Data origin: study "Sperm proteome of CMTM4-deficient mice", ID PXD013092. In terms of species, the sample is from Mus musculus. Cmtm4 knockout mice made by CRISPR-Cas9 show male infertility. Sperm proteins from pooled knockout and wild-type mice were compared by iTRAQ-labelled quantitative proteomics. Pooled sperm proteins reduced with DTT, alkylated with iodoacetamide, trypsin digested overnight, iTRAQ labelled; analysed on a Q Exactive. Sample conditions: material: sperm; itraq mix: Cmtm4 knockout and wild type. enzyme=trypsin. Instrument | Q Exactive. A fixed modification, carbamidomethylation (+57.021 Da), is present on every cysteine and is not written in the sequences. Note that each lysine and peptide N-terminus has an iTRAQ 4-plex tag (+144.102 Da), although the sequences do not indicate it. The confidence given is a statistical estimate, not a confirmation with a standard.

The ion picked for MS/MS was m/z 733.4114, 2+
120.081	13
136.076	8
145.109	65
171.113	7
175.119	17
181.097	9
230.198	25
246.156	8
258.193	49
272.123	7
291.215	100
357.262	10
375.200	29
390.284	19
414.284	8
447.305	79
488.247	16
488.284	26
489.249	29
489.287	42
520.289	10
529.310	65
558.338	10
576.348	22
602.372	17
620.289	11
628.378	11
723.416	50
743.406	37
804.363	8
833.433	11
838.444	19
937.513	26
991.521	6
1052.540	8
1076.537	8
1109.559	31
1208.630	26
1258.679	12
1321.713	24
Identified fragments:
291.215 y1
390.284 y2
447.305 y3
576.348 y4
723.416 y5
838.444 y6
937.513 y7
1052.540 y8
1109.559 y9
1208.630 y10
258.193 b1
357.262 b2
414.284 b3
529.310 b4
628.378 b5
743.406 b6
1076.537 b9
558.338 y4-H2O
230.198 a1
272.123 internal VGD
120.081 immonium F
145.109 whole tag
Match: LVGDVDFEGVK
Conf.: near certain
Modified residues: only the fixed ones; Molecular formula: C61[13C]6H108N14[15N]2O20; Explained intensity: 70%; Cleavages seen: 10 of 10; Species: Mus musculus; Observed mass: 1464.808 Da; Residues whose order the peaks leave open: none